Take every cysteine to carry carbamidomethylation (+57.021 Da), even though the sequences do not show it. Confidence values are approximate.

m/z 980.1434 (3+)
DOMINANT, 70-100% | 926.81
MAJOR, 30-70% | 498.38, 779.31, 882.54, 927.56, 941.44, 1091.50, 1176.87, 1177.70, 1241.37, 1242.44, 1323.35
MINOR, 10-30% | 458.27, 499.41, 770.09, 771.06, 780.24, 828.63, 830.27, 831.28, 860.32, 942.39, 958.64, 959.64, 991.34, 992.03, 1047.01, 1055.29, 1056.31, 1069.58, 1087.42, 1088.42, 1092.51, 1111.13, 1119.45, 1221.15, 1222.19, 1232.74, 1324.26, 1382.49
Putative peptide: MYYEDQQEPVVQEDDKSLQDPLIR
ID confidence: 90%
Mods: none; Chemical formula: C127H196N32O46S; Explained intensity: 55%; Backbone bonds with an ion: 12 of 23; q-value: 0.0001; Observed mass: 2937.408 Da; Residues the ladder does not order: M1-Y2, P9-V10, Q12-D15, S17-D20, P21-R24
Explained peaks:
ion	m/z
y4	498.38
y8	941.44
y9	1069.58
y13++	779.31
y14++	828.63
y16++	926.81
y17++	991.34
y18++	1055.29
y19++	1119.45
y20++	1176.87
y21++	1241.37
y22+++	882.54
b3	458.27
b6	830.27
b8	1087.42
b20++	1221.15
y13-H2O++	770.09
b11 or b23++	1382.49
y4 isotope	499.41
y8 isotope	942.39

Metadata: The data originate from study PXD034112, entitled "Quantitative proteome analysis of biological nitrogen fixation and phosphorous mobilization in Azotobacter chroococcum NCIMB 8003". Digestion protease: trypsin. Setup: Orbitrap Fusion, CID. Expect fragment mass errors of up to 0.5 m/z.